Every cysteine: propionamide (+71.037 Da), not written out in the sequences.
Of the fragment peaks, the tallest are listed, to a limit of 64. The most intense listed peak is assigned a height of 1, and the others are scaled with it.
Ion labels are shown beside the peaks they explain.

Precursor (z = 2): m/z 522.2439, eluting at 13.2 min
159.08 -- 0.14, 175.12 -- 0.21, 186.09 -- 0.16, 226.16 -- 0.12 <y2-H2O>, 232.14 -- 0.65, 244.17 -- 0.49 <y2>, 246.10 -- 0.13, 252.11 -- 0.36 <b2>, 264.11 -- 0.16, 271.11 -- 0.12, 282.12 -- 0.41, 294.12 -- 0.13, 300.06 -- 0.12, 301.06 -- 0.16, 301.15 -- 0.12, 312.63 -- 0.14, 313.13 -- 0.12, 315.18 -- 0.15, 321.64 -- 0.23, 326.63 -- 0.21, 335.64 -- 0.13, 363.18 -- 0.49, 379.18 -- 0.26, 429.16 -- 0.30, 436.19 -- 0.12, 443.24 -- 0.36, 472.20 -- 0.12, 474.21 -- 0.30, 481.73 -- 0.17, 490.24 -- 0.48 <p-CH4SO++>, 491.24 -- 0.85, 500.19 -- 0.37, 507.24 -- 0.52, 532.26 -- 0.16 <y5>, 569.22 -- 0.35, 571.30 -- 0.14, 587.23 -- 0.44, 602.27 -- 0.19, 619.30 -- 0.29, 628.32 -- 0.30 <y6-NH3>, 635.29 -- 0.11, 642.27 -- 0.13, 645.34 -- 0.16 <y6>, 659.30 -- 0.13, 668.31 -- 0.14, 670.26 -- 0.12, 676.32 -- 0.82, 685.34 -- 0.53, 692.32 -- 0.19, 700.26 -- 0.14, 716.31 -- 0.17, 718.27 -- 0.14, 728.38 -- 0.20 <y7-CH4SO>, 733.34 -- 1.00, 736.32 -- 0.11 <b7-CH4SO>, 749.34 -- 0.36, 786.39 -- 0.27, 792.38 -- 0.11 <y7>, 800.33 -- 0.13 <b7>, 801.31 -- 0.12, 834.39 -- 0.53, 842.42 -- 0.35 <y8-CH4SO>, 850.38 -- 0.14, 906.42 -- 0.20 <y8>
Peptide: HNM[+15.9949]LGGCPK
Confidence: 90%
Chemical formula: C42H70N14O13S2
Intensity explained: 19%
Bonds covered: 5 of 8
Precursor neutral mass: 1042.473 Da
Residues the ladder does not order: G5-C7, P8-K9

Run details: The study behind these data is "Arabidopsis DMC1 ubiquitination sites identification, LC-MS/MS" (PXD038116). Enzymatic digestion was performed using trypsin. Analysis was carried out on Orbitrap Fusion Lumos.